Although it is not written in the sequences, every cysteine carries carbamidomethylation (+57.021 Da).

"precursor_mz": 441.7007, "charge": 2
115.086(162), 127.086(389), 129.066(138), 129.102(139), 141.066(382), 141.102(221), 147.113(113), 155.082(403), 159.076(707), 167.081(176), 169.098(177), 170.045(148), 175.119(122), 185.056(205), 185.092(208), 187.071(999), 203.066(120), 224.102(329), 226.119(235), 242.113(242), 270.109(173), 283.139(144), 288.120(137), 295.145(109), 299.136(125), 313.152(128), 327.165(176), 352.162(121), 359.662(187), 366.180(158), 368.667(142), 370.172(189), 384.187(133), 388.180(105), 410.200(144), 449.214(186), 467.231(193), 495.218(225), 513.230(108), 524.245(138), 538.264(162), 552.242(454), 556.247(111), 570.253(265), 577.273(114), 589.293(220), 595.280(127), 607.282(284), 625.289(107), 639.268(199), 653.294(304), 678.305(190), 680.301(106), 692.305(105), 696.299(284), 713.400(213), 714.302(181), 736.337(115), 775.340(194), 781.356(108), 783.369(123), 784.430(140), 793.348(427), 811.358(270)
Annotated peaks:
- 288.120: y3+
- 513.230: y6+
- 155.082: b2+
- 242.113: b3+
- 299.136: b4+
- 370.172: b5+
- 467.231: b6+
- 524.245: b7+
- 595.280: b8+
- 270.109: y3-H2O+
- 495.218: y6-H2O+
- 224.102: b3-H2O+
- 352.162: b5-H2O+
- 449.214: b6-H2O+
- 577.273: b8-H2O+
- 692.305: b9-H2O+
- 127.086: a2+
- 226.119: int(GAP)
- 283.139: int(GAPG)
- 313.152: int(PSGA)
- 410.200: int(PSGAP)
Rank 1: GPSGAPGADGP
Assignment confidence: 0.99
Molecular formula: C36H55N11O15; Monoisotopic mass: 881.3879 Da; Precursor error: -1.2 ppm; Intensity explained: 29%; Protein: Collagen alpha-1(V) chain (Col5a1, Q9JI03); Location: 1260-1270; Termini: one end was not made by the enzyme; Stretches of unproven order: G1-P2, D9-P11

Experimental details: The sample analysed here came from Rattus norvegicus. The protease here was trypsin. Instrument: Orbitrap Fusion (fragmentation by HCD).